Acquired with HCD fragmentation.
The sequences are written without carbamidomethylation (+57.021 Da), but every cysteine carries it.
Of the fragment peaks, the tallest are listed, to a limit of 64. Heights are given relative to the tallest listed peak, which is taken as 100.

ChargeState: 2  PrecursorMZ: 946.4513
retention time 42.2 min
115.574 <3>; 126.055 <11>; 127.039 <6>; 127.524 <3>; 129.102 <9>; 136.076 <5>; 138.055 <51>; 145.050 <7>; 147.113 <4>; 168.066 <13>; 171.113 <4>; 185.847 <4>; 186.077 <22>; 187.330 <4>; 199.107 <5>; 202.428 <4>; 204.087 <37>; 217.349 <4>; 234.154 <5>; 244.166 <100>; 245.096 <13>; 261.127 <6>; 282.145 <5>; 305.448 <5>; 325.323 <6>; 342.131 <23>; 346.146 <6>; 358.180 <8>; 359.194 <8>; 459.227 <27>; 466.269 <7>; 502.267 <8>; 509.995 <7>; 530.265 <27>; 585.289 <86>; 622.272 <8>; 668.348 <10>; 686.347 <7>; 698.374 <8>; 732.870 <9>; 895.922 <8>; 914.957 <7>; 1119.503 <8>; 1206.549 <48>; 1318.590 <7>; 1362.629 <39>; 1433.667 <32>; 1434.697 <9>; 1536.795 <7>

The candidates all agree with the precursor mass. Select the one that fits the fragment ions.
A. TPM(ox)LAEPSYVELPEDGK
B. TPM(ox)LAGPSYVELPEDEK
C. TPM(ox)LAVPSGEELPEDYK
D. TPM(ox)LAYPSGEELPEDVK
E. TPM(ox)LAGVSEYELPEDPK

Result: E, TPM(ox)LAGVSEYELPEDPK.

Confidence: 0.99
Labelled peaks: 147.113 is y1, 244.166 is y2, 359.194 is y3, 585.289 is y5, 698.374 is y6, 1119.503 is y9, 1206.549 is y10, 1362.629 is y12, 1433.667 is y13, 895.922 is y16++, 199.107 is b2, 346.146 is b3, 459.227 is b4, 530.265 is b5, 686.347 is b7, 129.102 is y1-H2O, 282.145 is b3-CH4SO, 466.269 is b5-CH4SO, 668.348 is b7-H2O, 171.113 is a2, 502.267 is a5, 245.096 is int. PM(ox), 261.127 is int. M(ox)L, 342.131 is int. PED, 358.180 is int. PM(ox)L, 136.076 is imm Y